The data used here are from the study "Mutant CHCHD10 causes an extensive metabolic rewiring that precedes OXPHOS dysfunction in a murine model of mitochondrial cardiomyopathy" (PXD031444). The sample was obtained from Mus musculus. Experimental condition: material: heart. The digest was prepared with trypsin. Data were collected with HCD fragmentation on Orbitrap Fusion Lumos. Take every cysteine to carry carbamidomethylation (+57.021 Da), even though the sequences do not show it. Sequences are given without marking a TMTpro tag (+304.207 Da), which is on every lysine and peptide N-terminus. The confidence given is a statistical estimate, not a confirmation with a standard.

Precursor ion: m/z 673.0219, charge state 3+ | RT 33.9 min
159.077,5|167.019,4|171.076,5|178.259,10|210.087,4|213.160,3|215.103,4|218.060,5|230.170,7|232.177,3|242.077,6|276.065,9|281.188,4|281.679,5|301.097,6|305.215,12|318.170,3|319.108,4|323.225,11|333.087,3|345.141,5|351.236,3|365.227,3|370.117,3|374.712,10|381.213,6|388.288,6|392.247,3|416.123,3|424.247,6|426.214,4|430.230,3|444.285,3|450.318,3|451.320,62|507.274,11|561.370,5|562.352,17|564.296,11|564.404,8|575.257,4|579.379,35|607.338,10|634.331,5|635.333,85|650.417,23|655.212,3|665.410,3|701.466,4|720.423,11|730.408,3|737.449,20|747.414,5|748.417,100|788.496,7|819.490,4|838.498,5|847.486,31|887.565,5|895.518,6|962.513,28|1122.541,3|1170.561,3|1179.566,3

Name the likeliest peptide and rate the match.
- SDGALVDCGTSAQK, 0.99

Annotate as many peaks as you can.
159.077 = int GT, 213.160 = int LV, 215.103 = int VD, 218.060 = int CG, 276.065 = int DC, 281.679 = y2-NH3 2+, 301.097 = int CGT-H2O, 305.215 = intact tag, 319.108 = int CGT, 333.087 = int DCG, 392.247 = b1, 451.320 = y1, 507.274 = b2, 561.370 = y2-H2O, 562.352 = y2-NH3, 564.296 = b3, 579.379 = y2, 607.338 = a4, 635.333 = b4, 650.417 = y3, 720.423 = y4-NH3, 730.408 = b5-H2O, 737.449 = y4, 748.417 = b5, 819.490 = a6, 838.498 = y5, 847.486 = b6, 895.518 = y6, 962.513 = b7, 1122.541 = b8, 1179.566 = b9

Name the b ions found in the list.
b1, b2, b3, b4, b5, b6, b7, b8 and b9.